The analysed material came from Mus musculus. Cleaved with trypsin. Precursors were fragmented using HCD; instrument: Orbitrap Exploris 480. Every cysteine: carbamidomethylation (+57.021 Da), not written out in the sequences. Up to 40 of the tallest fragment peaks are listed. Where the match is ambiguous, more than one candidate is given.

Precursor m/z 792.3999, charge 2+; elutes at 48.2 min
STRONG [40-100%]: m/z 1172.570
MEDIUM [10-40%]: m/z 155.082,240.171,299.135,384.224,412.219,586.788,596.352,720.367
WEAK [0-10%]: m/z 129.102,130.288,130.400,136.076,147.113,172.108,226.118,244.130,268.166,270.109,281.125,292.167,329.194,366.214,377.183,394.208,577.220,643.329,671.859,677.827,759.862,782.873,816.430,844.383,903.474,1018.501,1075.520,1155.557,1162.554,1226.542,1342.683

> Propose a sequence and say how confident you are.
GSPGIPGDSGYPGLPGR, probability 0.90

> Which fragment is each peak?
- imm Y, 136.076
- int(PG), 155.082
- int(PGI), 268.166
- int(PGD), 270.109
- b4-H2O, 281.125
- b4, 299.135
- y3, 329.194
- a5, 384.224
- b5-H2O, 394.208
- b5, 412.219
- y12 2+, 586.788
- y6, 596.352
- y13 2+, 643.329
- y15 2+, 720.367
- y8, 816.430
- y9, 903.474
- y10, 1018.501
- y11, 1075.520
- y12, 1172.570
- y14, 1342.683

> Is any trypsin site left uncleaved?
No missed cleavages.

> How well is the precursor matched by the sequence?
Error in ppm: +7.1 (calculated m/z 792.3943).

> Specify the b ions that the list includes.
b4 and b5.